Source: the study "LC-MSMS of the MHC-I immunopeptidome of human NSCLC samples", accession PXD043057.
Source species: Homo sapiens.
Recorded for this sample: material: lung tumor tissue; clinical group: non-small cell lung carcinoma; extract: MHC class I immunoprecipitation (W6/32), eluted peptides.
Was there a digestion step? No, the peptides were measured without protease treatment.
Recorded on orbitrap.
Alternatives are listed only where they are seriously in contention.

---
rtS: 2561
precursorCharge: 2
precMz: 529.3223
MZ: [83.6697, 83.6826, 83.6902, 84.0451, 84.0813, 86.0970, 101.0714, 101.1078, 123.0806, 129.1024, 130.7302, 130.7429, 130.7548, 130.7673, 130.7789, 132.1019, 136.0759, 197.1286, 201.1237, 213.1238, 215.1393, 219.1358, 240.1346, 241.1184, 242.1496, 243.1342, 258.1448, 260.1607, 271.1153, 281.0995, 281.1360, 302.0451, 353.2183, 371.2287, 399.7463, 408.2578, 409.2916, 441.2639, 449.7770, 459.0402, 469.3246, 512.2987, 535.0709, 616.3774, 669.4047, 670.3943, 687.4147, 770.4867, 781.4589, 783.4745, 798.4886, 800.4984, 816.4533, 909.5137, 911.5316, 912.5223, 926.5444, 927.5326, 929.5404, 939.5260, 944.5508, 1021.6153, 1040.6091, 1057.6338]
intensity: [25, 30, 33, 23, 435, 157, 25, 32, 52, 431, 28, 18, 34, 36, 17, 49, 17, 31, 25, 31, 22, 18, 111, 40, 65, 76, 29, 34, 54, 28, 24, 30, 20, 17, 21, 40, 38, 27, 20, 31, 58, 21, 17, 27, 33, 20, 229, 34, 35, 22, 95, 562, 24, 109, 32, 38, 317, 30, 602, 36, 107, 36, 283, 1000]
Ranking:
  KEIARTVQI 99%
PTMs: none; Precursor mass error: +0.9 ppm; Share of listed intensity explained: 72%; Protein: Tartrate-resistant acid phosphatase type 5 (ACP5, P13686); Protein positions: 52-60; Species: Homo sapiens
Fragment ions:
  84.0451 imm(E-18)
  84.0813 imm(K-17)
  86.0970 imm(L/I)
  101.0714 imm(Q)
  101.1078 a1
  132.1019 y1
  201.1237 int TV
  213.1238 b4-17^2
  240.1346 b2-18
  241.1184 b2-17
  242.1496 y2-18
  243.1342 y2-17
  258.1448 b2
  260.1607 y2
  353.2183 b3-18
  371.2287 b3
  399.7463 b7^2
  616.3774 y5
  669.4047 y6-18
  670.3943 y6-17
  687.4147 y6
  770.4867 a7
  781.4589 b7-17
  783.4745 y7-17
  798.4886 b7
  800.4984 y7
  909.5137 b8-17
  911.5316 y8-18
  912.5223 y8-17
  926.5444 b8
  929.5404 y8
  1057.6338 prec